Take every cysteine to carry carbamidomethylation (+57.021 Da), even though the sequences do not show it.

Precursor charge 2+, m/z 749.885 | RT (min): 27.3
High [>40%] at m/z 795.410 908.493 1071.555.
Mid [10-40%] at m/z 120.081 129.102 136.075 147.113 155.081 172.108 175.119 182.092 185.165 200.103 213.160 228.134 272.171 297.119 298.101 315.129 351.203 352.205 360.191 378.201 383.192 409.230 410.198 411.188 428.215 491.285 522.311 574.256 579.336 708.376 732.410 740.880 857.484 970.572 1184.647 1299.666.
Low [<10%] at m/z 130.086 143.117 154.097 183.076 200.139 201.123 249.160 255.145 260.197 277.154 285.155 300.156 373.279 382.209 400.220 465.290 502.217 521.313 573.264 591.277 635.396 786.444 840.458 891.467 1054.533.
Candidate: QADLYISEGLHPR
Est. probability: 0.99
Alternatives: none close
PTMs: none
Intensity explained: 66%
Bond coverage: 11 of 12
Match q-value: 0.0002
Observed mass: 1497.755 Da
Residues the ladder does not order: Q1-A2
Ions assigned:
175.119	y1
272.171	y2
409.230	y3
522.311	y4
579.336	y5
708.376	y6
795.410	y7
908.493	y8
1071.555	y9
1184.647	y10
1299.666	y11
200.103	b2
315.129	b3
428.215	b4
591.277	b5
255.145	y2-NH3
891.467	y8-NH3
1054.533	y9-NH3
182.092	b2-H2O
183.076	b2-NH3
297.119	b3-H2O
298.101	b3-NH3
411.188	b4-NH3
573.264	b5-H2O
574.256	b5-NH3
172.108	a2
400.220	a4
740.880	precursor-H2O++
201.123	internal IS
249.160	internal LY-CO
277.154	internal LY
300.156	internal ADL
136.075	immonium Y

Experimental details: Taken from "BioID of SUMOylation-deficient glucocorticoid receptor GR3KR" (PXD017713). Species sampled: Homo sapiens. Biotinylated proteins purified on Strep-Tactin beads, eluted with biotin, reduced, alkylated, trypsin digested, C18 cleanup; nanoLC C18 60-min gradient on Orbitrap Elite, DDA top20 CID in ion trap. The sample: strain: Flp-In 293 T-REx; material: cells; genotype: BirA*-GR3KR SUMOylation-deficient glucocorticoid receptor (K277,293,703R), tetracycline-inducible; treatment: vehicle (ethanol); time: 6 h; extract: Strep-Tactin biotin pull-down. enzyme=trypsin. Acquisition: HCD on LTQ Orbitrap Elite.